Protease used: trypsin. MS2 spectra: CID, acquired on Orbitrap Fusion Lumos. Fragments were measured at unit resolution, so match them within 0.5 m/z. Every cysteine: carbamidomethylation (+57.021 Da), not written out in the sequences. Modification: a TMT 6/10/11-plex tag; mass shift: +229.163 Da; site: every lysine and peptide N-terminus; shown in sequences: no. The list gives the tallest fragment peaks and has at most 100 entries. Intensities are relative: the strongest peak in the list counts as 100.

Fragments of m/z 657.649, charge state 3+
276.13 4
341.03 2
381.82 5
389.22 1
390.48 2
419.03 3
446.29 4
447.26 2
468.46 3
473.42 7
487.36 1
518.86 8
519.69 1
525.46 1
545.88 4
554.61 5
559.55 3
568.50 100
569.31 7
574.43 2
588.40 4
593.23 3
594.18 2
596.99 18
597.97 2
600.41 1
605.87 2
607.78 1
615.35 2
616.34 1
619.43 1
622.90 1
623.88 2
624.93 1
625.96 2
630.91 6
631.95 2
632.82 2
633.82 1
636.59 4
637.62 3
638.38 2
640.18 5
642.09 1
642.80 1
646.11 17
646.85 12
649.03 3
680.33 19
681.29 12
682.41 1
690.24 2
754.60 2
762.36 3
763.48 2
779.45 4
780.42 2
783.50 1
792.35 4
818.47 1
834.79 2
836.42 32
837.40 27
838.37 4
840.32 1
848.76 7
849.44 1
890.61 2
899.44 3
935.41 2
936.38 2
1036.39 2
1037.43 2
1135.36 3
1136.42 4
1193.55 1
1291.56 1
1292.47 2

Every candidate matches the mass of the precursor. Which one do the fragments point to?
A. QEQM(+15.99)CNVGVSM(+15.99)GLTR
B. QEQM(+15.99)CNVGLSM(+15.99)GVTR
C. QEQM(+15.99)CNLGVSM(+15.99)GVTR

Pick A, QEQM(+15.99)CNVGVSM(+15.99)GLTR. Counting the matched b and y ions gives 19 for A, 13 for B and 8 for C.

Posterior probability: 99%
Peaks accounted for: 276.13 y2, 446.29 y4, 593.23 y5, 680.33 y6, 779.45 y7, 836.42 y8, 935.41 y9, 468.46 y9++, 615.35 b3, 762.36 b4, 1135.36 b7, 568.50 b7++, 596.99 b8++, 1291.56 b9, 646.11 b9++, 780.42 y7 13C